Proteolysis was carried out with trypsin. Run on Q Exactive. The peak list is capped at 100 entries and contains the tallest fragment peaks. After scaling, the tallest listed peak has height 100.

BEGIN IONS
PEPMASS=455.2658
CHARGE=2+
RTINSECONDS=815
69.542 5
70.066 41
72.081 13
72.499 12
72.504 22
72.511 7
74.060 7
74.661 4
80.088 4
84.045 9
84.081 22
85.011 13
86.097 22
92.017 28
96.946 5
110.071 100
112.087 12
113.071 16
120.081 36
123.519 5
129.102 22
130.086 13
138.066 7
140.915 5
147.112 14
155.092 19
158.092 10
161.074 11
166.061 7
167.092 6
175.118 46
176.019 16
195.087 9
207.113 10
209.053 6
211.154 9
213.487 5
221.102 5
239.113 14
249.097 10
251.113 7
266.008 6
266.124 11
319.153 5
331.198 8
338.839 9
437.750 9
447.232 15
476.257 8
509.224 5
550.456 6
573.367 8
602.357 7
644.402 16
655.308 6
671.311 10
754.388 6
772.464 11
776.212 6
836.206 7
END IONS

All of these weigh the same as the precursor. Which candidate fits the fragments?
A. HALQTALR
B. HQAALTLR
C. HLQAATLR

Candidate B. b and y ions matched: 2 for A, 5 for B and 2 for C.

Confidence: 98%
Ion assignments:
- 175.118: y1 +R
- 573.367: y5
- 644.402: y6 +A
- 772.464: y7 +Q
- 266.124: b2 +HQ
- 158.092: y1-NH3
- 249.097: b2-NH3
- 319.153: b3-H2O
- 74.060: imm T
- 84.045: imm Q-NH3
- 86.097: imm L/I
- 110.071: imm H
- 112.087: imm R-NH3